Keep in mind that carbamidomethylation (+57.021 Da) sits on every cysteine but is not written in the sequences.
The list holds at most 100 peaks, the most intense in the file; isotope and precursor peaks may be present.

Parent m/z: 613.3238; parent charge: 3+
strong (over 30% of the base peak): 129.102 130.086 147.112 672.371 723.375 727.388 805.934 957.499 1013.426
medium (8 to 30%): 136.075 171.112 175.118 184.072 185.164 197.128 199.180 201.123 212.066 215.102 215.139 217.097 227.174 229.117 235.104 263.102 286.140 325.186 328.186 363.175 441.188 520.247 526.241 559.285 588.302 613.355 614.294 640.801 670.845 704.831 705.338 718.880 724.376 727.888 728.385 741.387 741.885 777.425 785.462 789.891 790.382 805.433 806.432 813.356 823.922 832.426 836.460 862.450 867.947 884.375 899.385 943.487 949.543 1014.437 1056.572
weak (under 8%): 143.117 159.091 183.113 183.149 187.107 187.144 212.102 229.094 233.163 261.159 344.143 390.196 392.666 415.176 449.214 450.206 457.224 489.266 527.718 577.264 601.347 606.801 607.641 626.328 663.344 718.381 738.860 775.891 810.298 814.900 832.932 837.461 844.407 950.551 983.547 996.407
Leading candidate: FDLGLEDVLIPHVDAGK (confidence 0.90)
Monoisotopic mass: 1836.9622 Da
Matched intensity: 27%
Precursor neutral mass: 1836.950 Da
Assignments: 723.375 y7, 129.102 y1-18, 147.112 y1, 130.086 y1-17, 949.543 y9, 263.102 b2, 724.376 y7 M+1, 836.460 y8, 286.140 internal DLG, 235.104 a2, 520.247 internal PHVDA, 328.186 internal DVL, 187.107 y2-17, 950.551 y9 M+1, 344.143 internal EDV, 837.461 y8 M+1, 626.328 y6, 449.214 internal PHVD, 390.196 y4, 489.266 y5

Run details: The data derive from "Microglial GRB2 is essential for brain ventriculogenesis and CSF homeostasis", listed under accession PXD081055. The biological material was derived from Mus musculus. Conditions of this sample: material: whole brain; genotype: microglia-specific Grb2 knockout (Cx3cr1-Cre Grb2 fl/fl); health: hydrocephalus. Digestion of the proteins employed trypsin. Run on Q Exactive Plus, fragmented with HCD.